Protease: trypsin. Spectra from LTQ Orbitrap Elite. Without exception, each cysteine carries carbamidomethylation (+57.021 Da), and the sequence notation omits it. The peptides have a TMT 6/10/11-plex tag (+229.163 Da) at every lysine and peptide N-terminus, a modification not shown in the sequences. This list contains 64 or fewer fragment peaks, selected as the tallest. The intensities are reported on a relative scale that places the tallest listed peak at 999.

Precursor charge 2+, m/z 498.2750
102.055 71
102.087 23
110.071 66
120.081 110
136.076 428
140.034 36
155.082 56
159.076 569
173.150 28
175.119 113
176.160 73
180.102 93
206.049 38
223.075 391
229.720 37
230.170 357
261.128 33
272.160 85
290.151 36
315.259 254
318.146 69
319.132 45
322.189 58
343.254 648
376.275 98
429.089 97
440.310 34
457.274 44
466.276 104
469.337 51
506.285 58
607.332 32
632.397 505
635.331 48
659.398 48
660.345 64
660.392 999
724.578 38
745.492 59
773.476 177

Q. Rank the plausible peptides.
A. LPGYLM(ox)G
Match confidence: 95%
Not ruled out: -

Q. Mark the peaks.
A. 136.076 = immonium Y; 155.082 = int PG; 159.076 = y2-CH4SO+; 223.075 = y2+; 230.170 = whole tag; 261.128 = int LM(ox); 272.160 = y3-CH4SO+; 315.259 = a1+; 318.146 = y3-H2O+; 343.254 = b1+; 440.310 = b2+; 466.276 = precursor-CH4SO++; 469.337 = a3+; 632.397 = a4+; 660.392 = b4+; 773.476 = b5+

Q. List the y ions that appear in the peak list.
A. y2.